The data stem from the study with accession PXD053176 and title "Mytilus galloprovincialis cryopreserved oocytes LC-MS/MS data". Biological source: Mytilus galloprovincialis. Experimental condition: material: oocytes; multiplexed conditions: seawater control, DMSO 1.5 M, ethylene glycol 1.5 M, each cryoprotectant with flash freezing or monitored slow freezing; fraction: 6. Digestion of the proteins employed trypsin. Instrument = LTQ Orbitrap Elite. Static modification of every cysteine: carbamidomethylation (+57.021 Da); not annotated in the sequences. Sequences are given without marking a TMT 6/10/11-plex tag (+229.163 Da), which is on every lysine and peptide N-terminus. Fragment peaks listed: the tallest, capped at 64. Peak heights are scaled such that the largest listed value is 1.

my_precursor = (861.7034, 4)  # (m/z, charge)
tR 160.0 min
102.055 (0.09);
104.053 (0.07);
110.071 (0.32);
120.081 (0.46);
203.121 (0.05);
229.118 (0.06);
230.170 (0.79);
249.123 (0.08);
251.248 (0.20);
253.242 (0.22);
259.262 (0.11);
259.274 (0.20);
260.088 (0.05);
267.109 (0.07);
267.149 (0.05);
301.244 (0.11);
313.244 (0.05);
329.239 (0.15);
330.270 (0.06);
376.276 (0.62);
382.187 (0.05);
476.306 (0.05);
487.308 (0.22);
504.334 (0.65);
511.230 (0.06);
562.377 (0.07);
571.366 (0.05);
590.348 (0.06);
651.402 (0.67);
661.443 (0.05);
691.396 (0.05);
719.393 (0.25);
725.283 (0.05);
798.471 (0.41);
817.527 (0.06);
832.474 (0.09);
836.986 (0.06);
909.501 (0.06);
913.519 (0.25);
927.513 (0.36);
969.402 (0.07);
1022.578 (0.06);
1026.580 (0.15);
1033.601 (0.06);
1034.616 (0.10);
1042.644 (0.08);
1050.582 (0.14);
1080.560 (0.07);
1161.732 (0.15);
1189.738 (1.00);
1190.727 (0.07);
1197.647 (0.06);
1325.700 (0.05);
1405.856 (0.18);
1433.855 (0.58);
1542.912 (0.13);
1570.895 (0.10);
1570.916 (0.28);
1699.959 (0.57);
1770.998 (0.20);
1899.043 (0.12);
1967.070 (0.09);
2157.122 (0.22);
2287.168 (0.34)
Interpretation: VFNELKPFHEAQSGDEMVEFFQK - 99%
Chemical formula: C150[13C]12H242N33[15N]3O44S
Calculated mass: 3442.7840 Da
Explained intensity: 77%
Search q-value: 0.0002
Taxon: Mytilus galloprovincialis
Residues whose order the peaks leave open: P7-F8, S13-E16
Explained peaks: b6 1189.738, whole tag 230.170, y3 651.402, y2 504.334, y1 376.276, b8 1433.855, b10 1699.959, immonium F 120.081, y4 798.471, y5 927.513, b16 2287.168, immonium H 110.071, b9 1570.916, b4 719.393, y2-NH3 487.308, b11 1770.998, a8 1405.856, a6 1161.732, b1 329.239, y6 1026.580, a9 1542.912, b12 1899.043, a1 301.244, b5 832.474, immonium E 102.055, int. HE 267.109, immonium M 104.053, int. VE 229.118, y5-H2O 909.501, b3 590.348, int. PFHE 511.230, b2 476.306, a4 691.396, int. SGD 260.088, int. PFH 382.187